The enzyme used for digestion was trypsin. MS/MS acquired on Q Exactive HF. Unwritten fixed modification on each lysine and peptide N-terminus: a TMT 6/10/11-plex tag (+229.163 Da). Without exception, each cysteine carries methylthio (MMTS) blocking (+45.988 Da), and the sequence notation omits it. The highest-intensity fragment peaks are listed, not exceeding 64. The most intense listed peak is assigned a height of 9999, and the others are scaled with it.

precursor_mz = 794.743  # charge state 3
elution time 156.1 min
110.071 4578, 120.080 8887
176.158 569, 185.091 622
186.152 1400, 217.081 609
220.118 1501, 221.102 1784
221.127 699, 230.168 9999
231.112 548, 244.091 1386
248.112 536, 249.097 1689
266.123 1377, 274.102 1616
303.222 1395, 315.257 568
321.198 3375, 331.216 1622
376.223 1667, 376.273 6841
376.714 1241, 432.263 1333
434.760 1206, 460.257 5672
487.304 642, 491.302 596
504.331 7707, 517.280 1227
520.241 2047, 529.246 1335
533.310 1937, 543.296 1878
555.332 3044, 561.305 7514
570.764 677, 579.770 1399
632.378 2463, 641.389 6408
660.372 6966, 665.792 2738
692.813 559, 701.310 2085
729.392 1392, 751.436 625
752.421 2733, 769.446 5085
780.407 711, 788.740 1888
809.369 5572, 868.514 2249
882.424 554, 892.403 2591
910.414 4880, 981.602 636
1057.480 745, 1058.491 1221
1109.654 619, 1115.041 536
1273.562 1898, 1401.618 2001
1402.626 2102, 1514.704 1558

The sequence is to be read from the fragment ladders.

The precursor at m/z 794.743 with charge 3+ has a neutral mass of 2381.207 Da.

y series, C-terminal end first, starting from the mass of water plus a proton (19.018):
y1 376.273: +357.255 = K(+229.16)
y2 504.331: +128.058 = Q
y3 641.389: +137.058 = H
y4 769.446: +128.057 = Q
y5 868.514: +99.068 = V
y6 981.602: +113.088 = L/I
y? 1109.654: +128.052 = possibly Q, or A + G
MH+ minus the last y ion: 1272.56 = a gap, left open

In the b series, reading runs from the N-terminus and begins at a proton (1.007):
b1 331.216: +330.209 = T with the terminal +229.16
b2 460.257: +129.041 = E
b3 561.305: +101.048 = T
b4 660.372: +99.067 = V
b5 809.369: +148.997 = C(+45.99)
b6 910.414: +101.045 = T
b7 1057.480: +147.066 = F
b9 1273.562: +216.082 = possibly D + T, or E + S
b? 1401.618: +128.056 = possibly Q, or A + G
b? 1514.704: +113.086 = L/I

Combined: TETVCTF[gap 216.082][gap 128.056]LVQHQK. These steps give only the mass of each gap. Read L as L or I.

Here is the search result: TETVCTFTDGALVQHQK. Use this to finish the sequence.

216.082: TD, 216.075 by calculation
128.056: GA, 128.059 by calculation
The whole peptide comes to 2381.212 Da, against 2381.207 measured.

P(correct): 0.99
Peak labels: 230.168: intact tag, 120.080: Imm-F, 504.331: y2, 561.305: b3, 660.372: b4, 376.273: y1, 641.389: y3, 460.257: b2, 809.369: b5, 769.446: y4, 910.414: b6, 110.071: Imm-H, 321.198: y3²⁺, 555.332: y8²⁺, 752.421: y4-NH3, 892.403: b6-H2O, 632.378: a4, 868.514: y5, 1402.626: b11 isotope, 1401.618: b11, 533.310: a3, 1273.562: b9, 788.740: precursor-H2O³⁺, 543.296: b3-H2O, 331.216: b1, 274.102: internal-TDG, 1514.704: b12, 303.222: a1, 244.091: internal-DGA, 266.123: internal-QH, 432.263: a2, 376.714: y4-NH3²⁺, 434.760: y5²⁺, 1057.480: b7, 487.304: y2-NH3, 981.602: y6, 751.436: y4-H2O, 1109.654: y8, 217.081: internal-TD, 491.302: y6²⁺, 882.424: a6